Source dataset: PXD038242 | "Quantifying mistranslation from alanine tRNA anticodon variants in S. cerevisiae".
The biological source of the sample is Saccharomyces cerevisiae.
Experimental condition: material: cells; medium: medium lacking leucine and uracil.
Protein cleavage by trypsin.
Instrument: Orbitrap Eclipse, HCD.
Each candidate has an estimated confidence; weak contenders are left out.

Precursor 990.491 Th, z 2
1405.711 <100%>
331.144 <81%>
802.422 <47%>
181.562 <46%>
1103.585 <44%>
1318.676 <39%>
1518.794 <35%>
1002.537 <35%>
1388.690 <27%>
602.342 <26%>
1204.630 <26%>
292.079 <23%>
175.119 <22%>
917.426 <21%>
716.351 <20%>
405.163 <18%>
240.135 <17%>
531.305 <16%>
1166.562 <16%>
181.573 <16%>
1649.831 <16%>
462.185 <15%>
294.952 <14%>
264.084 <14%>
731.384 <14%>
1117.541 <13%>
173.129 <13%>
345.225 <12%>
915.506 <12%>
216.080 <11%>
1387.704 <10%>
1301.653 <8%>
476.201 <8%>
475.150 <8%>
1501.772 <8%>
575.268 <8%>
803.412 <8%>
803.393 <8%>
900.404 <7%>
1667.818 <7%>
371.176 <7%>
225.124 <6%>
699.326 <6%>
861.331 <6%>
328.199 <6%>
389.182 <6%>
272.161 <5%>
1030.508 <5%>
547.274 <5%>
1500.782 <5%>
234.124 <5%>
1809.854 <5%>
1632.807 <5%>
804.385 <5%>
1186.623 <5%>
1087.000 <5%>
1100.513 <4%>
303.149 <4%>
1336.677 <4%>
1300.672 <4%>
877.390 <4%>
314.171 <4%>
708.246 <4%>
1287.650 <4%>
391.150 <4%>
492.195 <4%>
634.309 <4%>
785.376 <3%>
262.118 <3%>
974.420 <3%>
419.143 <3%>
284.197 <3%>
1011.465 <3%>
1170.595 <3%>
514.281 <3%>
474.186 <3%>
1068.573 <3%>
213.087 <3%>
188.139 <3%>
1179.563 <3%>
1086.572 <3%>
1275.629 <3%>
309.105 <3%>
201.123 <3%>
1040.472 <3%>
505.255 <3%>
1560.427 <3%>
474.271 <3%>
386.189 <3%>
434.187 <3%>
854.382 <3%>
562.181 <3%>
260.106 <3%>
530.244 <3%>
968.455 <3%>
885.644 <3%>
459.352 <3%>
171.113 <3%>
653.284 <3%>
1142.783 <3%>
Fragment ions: y1 175.119, y2 345.225, y3 531.305, y4 602.342, y5 731.384, y6 802.422, y7 915.506, y8 1002.537, y9 1103.585, y10 1204.630, y11 1318.676, y12 1405.711, y13 1518.794, y14 1649.831, y15 1809.854, b2 171.113, b3 331.144, b4 462.185, b5 575.268, b8 877.390, y2-NH3 328.199, y3-NH3 514.281, y10-H2O 1186.623, y11-H2O 1300.672, y11-NH3 1301.653, y12-H2O 1387.704, y12-NH3 1388.690, y13-H2O 1500.782, y13-NH3 1501.772, y14-NH3 1632.807, a3 303.149, a4 434.187, a5 547.274, internal LS-CO 173.129, internal LS 201.123, internal VC(+57.02) 260.106, internal C(+57.02)M-CO 264.084, internal SIA 272.161, internal C(+57.02)M 292.079, internal IAE 314.171, internal VC(+57.02)M 391.150, internal C(+57.02)ML 405.163, internal C(+57.02)MLS 492.195
Peptide call: AVC(+57.02)MLSNTTSIAEAWK(+42.01)R 0.99
Molecular formula: C84H138N24O27S2
Calculated monoisotopic mass: 1978.9605 Da
Intensity explained: 67%
Organism: Saccharomyces cerevisiae
Precursor neutral mass: 1978.967 Da